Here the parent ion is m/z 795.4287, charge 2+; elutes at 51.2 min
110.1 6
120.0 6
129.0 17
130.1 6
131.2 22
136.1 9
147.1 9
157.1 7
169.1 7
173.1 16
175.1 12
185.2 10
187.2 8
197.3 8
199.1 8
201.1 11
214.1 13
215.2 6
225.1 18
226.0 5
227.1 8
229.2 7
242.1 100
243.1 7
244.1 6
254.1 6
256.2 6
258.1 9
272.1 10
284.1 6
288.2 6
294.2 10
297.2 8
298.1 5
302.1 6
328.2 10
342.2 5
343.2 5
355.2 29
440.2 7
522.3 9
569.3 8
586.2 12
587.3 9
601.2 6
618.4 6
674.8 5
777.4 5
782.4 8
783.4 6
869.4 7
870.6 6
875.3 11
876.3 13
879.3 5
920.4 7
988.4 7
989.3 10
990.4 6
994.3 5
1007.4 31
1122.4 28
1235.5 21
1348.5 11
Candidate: IQIIDSQNRPMFK
Est. probability: 0.99
Modified residues: none | Molecular formula: C70H116N20O20S | Share of listed intensity explained: 48% | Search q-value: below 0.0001
Fragment ions: 120.0 immonium F; 129.0 y1-H2O; 147.1 y1; 214.1 a2; 225.1 b2-NH3; 242.1 b2; 294.2 y2; 355.2 b3; 440.2 a4; 522.3 y4; 618.4 y10²⁺; 674.8 y11²⁺; 920.4 y7; 989.3 y8-H2O; 1007.4 y8; 1122.4 y9; 1235.5 y10; 1348.5 y11

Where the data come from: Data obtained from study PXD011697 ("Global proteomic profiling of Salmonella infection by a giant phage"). Sample organism: Salmonella phage SPN3US. Conditions of this sample: material: cells; medium: M9CA medium with glucose. For digestion, trypsin was used. The peptides were measured on Orbitrap Fusion Lumos. Fragment m/z values are accurate only to about 0.5.